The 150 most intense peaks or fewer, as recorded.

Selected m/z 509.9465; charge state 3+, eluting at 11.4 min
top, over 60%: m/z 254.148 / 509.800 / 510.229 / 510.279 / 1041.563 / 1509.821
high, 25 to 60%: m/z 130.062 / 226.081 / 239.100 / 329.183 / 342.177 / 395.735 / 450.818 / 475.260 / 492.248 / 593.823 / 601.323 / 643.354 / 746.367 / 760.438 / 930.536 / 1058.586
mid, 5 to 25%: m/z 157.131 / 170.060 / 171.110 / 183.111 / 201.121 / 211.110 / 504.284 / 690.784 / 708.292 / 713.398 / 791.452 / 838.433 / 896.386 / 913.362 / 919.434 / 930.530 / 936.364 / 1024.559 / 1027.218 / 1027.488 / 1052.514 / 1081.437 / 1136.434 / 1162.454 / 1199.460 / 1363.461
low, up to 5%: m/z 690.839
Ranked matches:
* QNVQQGLSQKLER	90%
Mods: none; Elemental formula: C63H110N22O22; Calculated monoisotopic mass: 1526.8165 Da; Precursor mass error: +0.8 ppm; Share of listed intensity explained: 26%; Backbone bonds with an ion: 5 of 12; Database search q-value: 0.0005
Marked peaks: 760.438 [y6+] | 930.536 [y8+] | 1058.586 [y9+] | 593.823 [y10++] | 643.354 [y11++] | 342.177 [b3+] | 1041.563 [y9-NH3+] | 226.081 [b2-NH3+] | 329.183 [int. LSQ]

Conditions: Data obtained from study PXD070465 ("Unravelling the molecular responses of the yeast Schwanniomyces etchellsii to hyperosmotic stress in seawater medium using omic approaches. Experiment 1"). Conditions of this sample: organism: Schwanniomyces etchellsii; strain: CECT 11406; material: yeast cells. Digestion protease: trypsin. The mass spectrometer was TripleTOF 6600+.